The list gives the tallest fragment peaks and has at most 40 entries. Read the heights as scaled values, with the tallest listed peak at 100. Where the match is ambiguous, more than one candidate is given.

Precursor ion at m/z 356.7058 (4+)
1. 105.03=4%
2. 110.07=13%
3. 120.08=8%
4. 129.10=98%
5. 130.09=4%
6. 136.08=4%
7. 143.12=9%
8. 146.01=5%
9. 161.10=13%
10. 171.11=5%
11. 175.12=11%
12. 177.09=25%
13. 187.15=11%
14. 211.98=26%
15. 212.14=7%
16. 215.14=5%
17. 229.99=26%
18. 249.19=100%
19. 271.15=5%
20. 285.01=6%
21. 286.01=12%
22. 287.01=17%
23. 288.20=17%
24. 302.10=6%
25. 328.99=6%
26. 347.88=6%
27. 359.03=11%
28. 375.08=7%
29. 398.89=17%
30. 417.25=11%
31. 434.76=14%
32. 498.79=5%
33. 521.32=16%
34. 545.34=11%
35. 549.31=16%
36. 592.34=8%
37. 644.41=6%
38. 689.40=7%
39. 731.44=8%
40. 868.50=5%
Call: TKPTQHSVKELR
Assignment confidence: 99%
Next best: none found
Chemical formula: C61H106N20O19; Calculated monoisotopic mass: 1422.7943 Da; Share of listed intensity explained: 24%; Backbone bonds with an ion: 10 of 11; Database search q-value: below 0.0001; Protein: CTP synthase (pyrG, P65923); Protein's organism: Staphylococcus aureus; Measured neutral mass: 1422.794 Da; Stretches of unproven order: T1-K2
What each peak is: Imm-H (110.07), y1 (175.12), b2-H2O (212.14), y2 (288.20), y10(3+) (398.89), y3 (417.25), y7(2+) (434.76), y8(2+) (498.79), y4 (545.34), y9(2+) (549.31), y5 (644.41), y6 (731.44), y7 (868.50)

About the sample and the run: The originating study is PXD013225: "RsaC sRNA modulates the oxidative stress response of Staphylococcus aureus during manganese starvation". Species sampled: Staphylococcus aureus. Sample conditions: material: cytoplasmic proteins; method: label-free nanoLC-MS/MS. Digestion: trypsin.